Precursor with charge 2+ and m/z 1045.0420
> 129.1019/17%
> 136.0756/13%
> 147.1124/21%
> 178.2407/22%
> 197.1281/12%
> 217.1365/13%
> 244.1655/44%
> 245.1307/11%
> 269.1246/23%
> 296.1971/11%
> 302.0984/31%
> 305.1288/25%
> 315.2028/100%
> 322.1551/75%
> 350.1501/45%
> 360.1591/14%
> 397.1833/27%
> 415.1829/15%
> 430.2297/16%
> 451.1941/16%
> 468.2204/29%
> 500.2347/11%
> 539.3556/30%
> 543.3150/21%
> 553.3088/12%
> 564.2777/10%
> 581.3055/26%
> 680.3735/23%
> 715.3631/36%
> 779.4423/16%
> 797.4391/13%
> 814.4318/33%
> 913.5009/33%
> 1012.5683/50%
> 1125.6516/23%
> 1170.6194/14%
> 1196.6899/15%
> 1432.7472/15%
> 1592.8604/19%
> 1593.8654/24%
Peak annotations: 147.1124 (y1) | 315.2028 (y3) | 430.2297 (y4) | 543.3150 (y5) | 715.3631 (y7) | 814.4318 (y8) | 913.5009 (y9) | 1012.5683 (y10) | 1125.6516 (y11) | 1196.6899 (y12) | 1592.8604 (y16) | 350.1501 (b2) | 129.1019 (y1-18) | 322.1551 (a2) | 269.1246 (int PGN) | 397.1833 (int PGNQ) | 468.2204 (int PGNQA) | 581.3055 (int PGNQAI) | 136.0756 (immonium Y) | 1593.8654 (y16+i)
Best match: WYFPGNQAIVVVGDIDPAK, 99%
Monoisotopic mass: 2088.0680 Da
Precursor mass error: +0.7 ppm
Matched intensity: 64%
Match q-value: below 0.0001
Measured neutral mass: 2088.069 Da
Residues the ladder does not order: W1-Y2, P4-Q7, G13-D14, P17-A18
Probably mixed in: MLDEGIYVTGFYYPVVPK (2+), giving 244.1655 (y2) | 245.1307 (b2) | 360.1591 (b3) | 539.3556 (y5) | 1170.6194 (y10) | 1432.7472 (y12)

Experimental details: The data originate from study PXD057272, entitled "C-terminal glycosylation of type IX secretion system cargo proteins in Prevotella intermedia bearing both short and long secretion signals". The sample was taken from Prevotella intermedia ATCC 25611 = DSM 20706. Sample details: strain: ATCC 25611; medium: brain-heart infusion and tryptic soy broth with hemin, vitamin K and cysteine; time: 24 h growth. For digestion, trypsin was used. Instrument | Orbitrap Fusion Lumos.